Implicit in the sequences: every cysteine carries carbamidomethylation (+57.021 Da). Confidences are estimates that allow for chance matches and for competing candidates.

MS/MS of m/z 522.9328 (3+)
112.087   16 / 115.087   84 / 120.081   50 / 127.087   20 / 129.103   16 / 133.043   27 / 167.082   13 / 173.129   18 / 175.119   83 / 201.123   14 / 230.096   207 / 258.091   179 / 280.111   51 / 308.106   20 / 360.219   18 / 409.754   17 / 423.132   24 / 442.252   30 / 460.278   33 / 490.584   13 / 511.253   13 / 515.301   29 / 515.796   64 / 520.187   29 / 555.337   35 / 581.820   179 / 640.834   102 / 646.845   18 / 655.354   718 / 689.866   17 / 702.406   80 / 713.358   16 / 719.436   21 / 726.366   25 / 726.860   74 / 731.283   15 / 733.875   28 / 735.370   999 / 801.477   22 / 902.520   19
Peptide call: PCFDQTVFLQRR
Match confidence: high
Precursor mass error: -0.5 ppm; Bond coverage: 8 of 11
Peak identities: 112.087: R-NH3 immonium; 120.081: F immonium; 133.043: C(cam) immonium; 173.129: int. TV-CO; 175.119: y1; 201.123: int. TV; 230.096: a2; 258.091: b2; 280.111: int. CF-CO; 308.106: int. CF; 360.219: y5(2+); 409.754: y6(2+); 423.132: int. CFD; 442.252: y3-NH3; 460.278: y7(2+); 490.584: y11(3+); 515.301: y8-H2O(2+); 515.796: y8-NH3(2+); 520.187: b4; 555.337: y4-NH3; 581.820: y9(2+); 646.845: y10-NH3(2+); 655.354: y10(2+); 702.406: y5-NH3; 719.436: y5; 726.366: y11-H2O(2+); 726.860: y11-NH3(2+); 731.283: b6-H2O; 735.370: y11(2+); 801.477: y6-NH3; 902.520: y7-NH3

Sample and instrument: The sample: run type: standard. Fragmentation: HCD. Origin: chemical peptide synthesis.